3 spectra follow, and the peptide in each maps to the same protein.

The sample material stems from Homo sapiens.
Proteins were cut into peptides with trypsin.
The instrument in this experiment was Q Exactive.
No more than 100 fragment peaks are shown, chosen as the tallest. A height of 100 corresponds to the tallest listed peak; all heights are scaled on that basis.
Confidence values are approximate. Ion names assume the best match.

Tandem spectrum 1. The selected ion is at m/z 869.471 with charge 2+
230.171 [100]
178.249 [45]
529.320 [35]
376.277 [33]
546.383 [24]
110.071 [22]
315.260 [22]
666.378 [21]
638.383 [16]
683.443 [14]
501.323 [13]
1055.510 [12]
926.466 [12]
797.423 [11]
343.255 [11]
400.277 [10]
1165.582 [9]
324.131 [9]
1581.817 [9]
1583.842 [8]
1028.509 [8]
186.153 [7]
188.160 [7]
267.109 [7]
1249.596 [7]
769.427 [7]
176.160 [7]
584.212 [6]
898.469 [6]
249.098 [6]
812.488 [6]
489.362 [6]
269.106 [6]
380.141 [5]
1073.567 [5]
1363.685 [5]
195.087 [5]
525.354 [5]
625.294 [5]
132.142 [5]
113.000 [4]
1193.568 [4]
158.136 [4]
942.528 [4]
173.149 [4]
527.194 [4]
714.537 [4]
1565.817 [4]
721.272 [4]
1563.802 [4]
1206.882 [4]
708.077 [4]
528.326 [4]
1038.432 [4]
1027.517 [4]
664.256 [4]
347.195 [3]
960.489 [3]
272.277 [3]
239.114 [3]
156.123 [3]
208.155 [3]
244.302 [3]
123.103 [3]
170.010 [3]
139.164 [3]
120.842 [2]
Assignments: imm(H) 110.071, internal HG 195.087, whole tag 230.171, internal EH-CO 239.114, internal EH-H2O 249.098, internal EH 267.109, internal HM 269.106, a1+ 315.260, internal GEH 324.131, b1+ 343.255, y1+ 376.277, b2+ 400.277, y2+ 489.362, a3+ 501.323, internal EHME 527.194, b3+ 529.320, y3+ 546.383, b9++ 625.294, a4+ 638.383, b4+ 666.378, y4+ 683.443, a5+ 769.427, b5+ 797.423, y5+ 812.488, a6+ 898.469, b6+ 926.466, a7+ 1027.517, b7+ 1055.510, b9+ 1249.596
Best hit: (tmt)-IGEHMEEHGIK(tmt) (0.99)

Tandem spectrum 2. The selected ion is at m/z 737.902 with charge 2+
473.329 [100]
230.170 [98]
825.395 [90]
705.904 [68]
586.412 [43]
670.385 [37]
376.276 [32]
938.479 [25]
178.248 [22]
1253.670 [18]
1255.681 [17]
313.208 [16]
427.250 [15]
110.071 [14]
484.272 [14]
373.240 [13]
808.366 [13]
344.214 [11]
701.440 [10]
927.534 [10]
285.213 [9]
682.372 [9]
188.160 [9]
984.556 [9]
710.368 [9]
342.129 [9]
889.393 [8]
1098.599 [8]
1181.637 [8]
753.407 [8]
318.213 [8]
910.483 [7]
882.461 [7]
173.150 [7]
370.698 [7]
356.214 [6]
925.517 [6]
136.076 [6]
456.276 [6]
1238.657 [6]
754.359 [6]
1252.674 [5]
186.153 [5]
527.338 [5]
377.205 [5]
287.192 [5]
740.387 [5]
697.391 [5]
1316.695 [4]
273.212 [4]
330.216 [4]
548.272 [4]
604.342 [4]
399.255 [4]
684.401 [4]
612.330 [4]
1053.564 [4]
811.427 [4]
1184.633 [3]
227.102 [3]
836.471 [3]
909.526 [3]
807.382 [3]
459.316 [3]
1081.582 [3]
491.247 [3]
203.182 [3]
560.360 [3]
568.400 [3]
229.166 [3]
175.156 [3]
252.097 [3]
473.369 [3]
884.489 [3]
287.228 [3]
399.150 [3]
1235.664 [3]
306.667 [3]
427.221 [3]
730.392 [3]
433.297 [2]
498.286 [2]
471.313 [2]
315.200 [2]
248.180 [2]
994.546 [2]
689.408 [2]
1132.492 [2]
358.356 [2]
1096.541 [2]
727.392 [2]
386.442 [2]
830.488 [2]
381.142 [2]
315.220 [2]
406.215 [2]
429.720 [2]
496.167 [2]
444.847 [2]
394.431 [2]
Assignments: whole tag 230.170, internal PED 342.129, y1+ 376.276, b1+ 377.205, internal GPED 399.150, b2-CH4SO+ 427.250, y2+ 473.329, y7-NH3++ 484.272, b2+ 491.247, b3+ 548.272, y3-H2O+ 568.400, y3+ 586.412, y4+ 701.440, parent-CH4SO++ 705.904, b5-CH4SO+ 710.368, b6-CH4SO+ 825.395, y5+ 830.488, b6+ 889.393, y6-H2O+ 909.526, y6+ 927.534, b7-CH4SO+ 938.479, y7+ 984.556, y8-NH3+ 1081.582, y8+ 1098.599
Best hit: (tmt)-M(ox)NGPEDLPK(tmt) (0.99)

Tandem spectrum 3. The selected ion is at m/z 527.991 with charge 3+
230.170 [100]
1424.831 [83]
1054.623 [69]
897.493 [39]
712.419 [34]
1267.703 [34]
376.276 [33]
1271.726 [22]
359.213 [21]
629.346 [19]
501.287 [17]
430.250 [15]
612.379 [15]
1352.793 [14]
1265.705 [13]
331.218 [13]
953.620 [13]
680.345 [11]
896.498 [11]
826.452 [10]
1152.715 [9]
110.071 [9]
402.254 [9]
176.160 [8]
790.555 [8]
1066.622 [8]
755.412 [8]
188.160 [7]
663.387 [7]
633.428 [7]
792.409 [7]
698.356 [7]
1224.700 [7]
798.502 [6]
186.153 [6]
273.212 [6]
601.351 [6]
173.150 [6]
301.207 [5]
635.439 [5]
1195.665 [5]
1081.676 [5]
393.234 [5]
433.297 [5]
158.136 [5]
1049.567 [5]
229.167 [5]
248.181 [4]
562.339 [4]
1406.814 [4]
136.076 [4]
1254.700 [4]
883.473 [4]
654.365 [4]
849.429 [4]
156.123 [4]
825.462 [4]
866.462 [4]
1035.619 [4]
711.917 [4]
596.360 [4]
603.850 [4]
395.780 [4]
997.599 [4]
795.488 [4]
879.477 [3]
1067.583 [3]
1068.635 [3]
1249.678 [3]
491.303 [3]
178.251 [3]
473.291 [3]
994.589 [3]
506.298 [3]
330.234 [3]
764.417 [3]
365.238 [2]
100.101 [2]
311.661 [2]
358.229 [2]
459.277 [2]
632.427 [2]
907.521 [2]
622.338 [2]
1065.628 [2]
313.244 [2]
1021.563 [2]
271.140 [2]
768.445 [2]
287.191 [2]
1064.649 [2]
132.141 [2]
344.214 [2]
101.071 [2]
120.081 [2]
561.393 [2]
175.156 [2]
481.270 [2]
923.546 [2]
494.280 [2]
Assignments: imm(Q) 101.071, imm(Y) 136.076, whole tag 230.170, internal AAQ 271.140, a1+ 331.218, b1+ 359.213, y1+ 376.276, y3++ 395.780, a2+ 402.254, b2+ 430.250, a3+ 473.291, b3+ 501.287, a4+ 601.351, b7++ 603.850, y7++ 612.379, b4+ 629.346, a5+ 764.417, y3+ 790.555, b5+ 792.409, b6+ 849.429, y4+ 953.620, y5-NH3+ 1064.649, y5+ 1081.676, y6+ 1152.715
Best hit: (tmt)-EAAQYGK(tmt)K(tmt) (0.99)

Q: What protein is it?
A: Thioredoxin reductase 1, cytoplasmic (TXNRD1, Q16881).

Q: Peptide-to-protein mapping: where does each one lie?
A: MNGPEDLPK (151-159), EAAQYGKK (180-187), IGEHMEEHGIK (386-396).

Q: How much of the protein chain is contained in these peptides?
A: 4% of the sequence (28 out of 649 residues).